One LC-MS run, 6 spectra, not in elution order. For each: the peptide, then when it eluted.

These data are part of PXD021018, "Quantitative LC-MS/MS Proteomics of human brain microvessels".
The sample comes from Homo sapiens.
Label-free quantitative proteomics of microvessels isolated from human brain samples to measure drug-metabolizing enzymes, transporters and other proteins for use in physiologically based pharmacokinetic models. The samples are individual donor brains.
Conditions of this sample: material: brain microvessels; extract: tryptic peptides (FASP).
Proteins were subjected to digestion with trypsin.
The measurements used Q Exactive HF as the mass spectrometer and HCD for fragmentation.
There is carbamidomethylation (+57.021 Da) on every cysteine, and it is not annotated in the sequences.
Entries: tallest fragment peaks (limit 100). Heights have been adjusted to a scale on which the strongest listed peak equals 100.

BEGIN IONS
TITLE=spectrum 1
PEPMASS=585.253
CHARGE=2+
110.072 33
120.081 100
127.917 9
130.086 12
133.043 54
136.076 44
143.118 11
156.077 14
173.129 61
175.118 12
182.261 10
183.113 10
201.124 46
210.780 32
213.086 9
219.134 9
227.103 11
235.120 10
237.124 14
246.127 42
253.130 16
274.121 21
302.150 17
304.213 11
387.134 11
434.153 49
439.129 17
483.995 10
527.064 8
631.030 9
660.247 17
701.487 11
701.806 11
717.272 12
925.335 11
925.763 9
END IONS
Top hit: CLCPEGFSLS [secure, 99%]
What each peak is: imm(F) (120.081); a1 (133.043); b3 (434.153); y2-H2O (201.124); a2 (246.127); b2 (274.121); b5 (660.247); b6 (717.272); internal-PE (227.103); internal-CPE (387.134); y2 (219.134)
tR = 115.7 min

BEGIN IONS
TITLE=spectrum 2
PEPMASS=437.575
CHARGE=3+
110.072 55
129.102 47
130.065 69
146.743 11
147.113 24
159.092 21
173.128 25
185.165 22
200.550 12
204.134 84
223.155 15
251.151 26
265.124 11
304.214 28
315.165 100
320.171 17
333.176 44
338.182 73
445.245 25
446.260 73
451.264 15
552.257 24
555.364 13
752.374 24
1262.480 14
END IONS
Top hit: SIHLWDLLEGK [secure, 99%]
What each peak is: y3-H2O (315.165); y2 (204.134); y4 (446.260); b3 (338.182); imm(H) (110.072); y1-H2O (129.102); y3 (333.176); internal-IH (251.151); a2 (173.128); internal-HLWD (552.257); y1 (147.113); b6 (752.374); imm(W) (159.092); b3-H2O (320.171); internal-IH-CO (223.155); b4 (451.264)
tR = 149.3 min

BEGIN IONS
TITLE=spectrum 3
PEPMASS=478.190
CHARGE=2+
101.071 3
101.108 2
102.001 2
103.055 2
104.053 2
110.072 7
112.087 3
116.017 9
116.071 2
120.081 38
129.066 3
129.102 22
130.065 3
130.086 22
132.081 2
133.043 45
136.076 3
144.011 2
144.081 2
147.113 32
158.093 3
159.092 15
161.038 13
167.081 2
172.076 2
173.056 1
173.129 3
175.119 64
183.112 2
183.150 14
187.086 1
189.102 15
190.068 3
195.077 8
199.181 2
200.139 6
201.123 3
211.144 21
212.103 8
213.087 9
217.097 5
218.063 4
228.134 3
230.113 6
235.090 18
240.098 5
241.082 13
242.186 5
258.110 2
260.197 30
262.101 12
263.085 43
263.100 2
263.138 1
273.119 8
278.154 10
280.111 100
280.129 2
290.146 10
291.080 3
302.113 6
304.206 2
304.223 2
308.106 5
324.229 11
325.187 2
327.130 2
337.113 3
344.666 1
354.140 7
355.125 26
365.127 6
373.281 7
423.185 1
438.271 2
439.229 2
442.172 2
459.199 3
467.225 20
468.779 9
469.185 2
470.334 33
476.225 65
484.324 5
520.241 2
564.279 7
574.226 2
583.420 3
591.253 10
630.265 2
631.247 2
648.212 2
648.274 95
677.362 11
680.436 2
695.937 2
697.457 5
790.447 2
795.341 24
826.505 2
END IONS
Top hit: CFGDWDR [secure, 99%]
What each peak is: a2 (280.111); y5 (648.274); y3 (476.225); y1 (175.119); a1 (133.043); imm(F) (120.081); y6 (795.341); imm(W) (159.092); y4 (591.253); y2 (290.146); y2-NH3 (273.119); internal-DW (302.113); b3 (365.127); b2 (308.106); y1-NH3 (158.093); imm(R-NH3) (112.087); y3-NH3 (459.199); precursor-H2O++ (469.185); y5-NH3 (631.247); y5-H2O (630.265); y4-NH3 (574.226); internal-GD (173.056)
tR = 44.9 min

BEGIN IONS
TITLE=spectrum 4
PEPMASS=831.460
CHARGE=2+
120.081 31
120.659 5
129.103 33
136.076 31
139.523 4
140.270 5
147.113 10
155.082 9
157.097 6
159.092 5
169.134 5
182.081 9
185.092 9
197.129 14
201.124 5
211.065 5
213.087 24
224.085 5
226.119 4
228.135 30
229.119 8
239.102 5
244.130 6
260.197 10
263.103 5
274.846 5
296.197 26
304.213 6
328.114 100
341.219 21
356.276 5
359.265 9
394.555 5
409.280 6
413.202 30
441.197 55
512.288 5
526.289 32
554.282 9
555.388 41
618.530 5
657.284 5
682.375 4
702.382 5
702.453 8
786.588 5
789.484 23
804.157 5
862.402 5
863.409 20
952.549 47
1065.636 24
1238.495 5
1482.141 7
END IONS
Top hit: GVPDDLLYSFPVVIK [secure, 99%]
What each peak is: internal-PDD (328.114); internal-PDDL (441.197); y8 (952.549); y5 (555.388); a2 (129.103); imm(Y) (136.076); imm(F) (120.081); internal-PVV (296.197); y9 (1065.636); y7 (789.484); y2 (260.197); y1 (147.113); internal-PDDLL (554.282); y3 (359.265); y6 (702.453); internal-PVVI (409.280); b2 (157.097)
tR = 165.2 min

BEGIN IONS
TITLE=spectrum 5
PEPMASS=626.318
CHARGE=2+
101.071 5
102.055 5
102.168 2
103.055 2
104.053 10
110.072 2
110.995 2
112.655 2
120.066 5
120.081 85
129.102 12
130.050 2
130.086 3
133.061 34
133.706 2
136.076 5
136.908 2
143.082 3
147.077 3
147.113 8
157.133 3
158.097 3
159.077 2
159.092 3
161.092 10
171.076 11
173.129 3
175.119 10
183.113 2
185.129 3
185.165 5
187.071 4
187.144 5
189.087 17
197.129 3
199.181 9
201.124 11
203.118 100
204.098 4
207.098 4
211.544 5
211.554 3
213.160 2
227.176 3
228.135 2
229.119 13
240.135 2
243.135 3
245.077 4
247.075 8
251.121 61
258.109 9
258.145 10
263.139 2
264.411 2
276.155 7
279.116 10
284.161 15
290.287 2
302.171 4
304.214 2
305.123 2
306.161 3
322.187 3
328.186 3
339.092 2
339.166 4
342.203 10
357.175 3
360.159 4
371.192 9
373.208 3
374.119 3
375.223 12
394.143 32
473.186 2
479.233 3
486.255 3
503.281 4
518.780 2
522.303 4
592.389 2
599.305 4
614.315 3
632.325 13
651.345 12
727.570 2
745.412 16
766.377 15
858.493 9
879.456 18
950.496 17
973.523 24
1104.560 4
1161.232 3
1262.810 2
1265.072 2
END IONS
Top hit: FMDLIEQVEK [secure, 99%]
What each peak is: imm(F) (120.081); a2 (251.121); b3 (394.143); y8 (973.523); y6 (745.412); y5 (632.325); y3 (375.223); y1-H2O (129.102); internal-DLI (342.203); imm(M) (104.053); y2-H2O (258.145); b2 (279.116); y7 (858.493); internal-IEQ (371.192); y1 (147.113); y2 (276.155); imm(E) (102.055); imm(Q) (101.071); internal-MDL (360.159); y4 (503.281); y9 (1104.560); internal-EQV-H2O (339.166); y5-H2O (614.315); y1-NH3 (130.086); y6++ (373.208); internal-EQV (357.175); y4-NH3 (486.255)
tR = 123.1 min

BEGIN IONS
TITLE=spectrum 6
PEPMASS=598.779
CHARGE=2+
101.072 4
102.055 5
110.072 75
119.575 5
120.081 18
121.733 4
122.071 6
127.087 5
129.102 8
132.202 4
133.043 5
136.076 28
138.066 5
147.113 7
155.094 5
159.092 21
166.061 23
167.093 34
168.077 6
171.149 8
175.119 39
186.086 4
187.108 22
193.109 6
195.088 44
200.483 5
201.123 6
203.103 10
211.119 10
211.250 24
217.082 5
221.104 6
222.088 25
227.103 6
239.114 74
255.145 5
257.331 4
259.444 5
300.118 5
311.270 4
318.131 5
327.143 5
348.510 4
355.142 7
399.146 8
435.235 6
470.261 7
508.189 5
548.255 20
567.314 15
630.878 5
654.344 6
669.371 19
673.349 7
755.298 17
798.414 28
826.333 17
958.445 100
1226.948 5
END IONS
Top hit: THCEFAYLR [secure, 99%]
What each peak is: y7 (958.445); imm(H) (110.072); b2 (239.114); y1 (175.119); imm(Y) (136.076); y6 (798.414); y8++ (548.255); y5 (669.371); imm(F) (120.081); a2 (211.119); b3 (399.146); b2-H2O (221.104); internal-CEFA (508.189); imm(C(cam)) (133.043); imm(E) (102.055)
tR = 32.6 min